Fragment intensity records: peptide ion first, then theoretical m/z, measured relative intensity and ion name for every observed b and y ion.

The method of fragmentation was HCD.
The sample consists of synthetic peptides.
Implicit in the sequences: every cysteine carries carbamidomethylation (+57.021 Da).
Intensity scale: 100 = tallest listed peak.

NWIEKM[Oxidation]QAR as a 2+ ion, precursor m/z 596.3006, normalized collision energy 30
175.119 15 y1+
246.156 7 y2+
301.130 93 b2+
325.176 2 y5++
374.215 12 y3+
389.697 3 y6++
414.214 37 b3+
446.239 41 y7++
521.250 25 y4+
539.279 48 y8++
543.256 8 b4+
649.345 36 y5+
778.388 97 y6+
891.472 100 y7+

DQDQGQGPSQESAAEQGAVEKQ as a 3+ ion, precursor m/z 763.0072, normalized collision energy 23
147.076 100 y1+
244.093 22 b2+
275.171 44 y2+
404.214 44 y3+
480.243 11 y9++
487.178 22 b4+
503.282 22 y4+
544.200 11 b5+
631.341 44 y6+
672.258 56 b6+
759.400 33 y7+
779.871 11 y15++
808.382 56 y16++
888.442 33 y8+
900.922 11 y18++
913.365 11 b9+
959.479 44 y9+
1022.464 22 y20++
1041.423 11 b10+
1117.548 22 y11+

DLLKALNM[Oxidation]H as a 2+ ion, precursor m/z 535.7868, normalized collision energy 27
156.077 94 y1+
229.118 97 b2+
303.112 17 y2+
342.202 34 b3+
365.189 42 y6++
384.734 2 b7++
417.155 34 y3+
421.731 93 y7++
458.252 4 b8++
470.297 7 b4+
478.273 43 y8++
530.239 39 y4+
541.334 26 b5+
601.276 100 y5+
654.419 17 b6+
729.371 67 y6+
768.461 9 b7+
842.455 26 y7+
915.497 17 b8+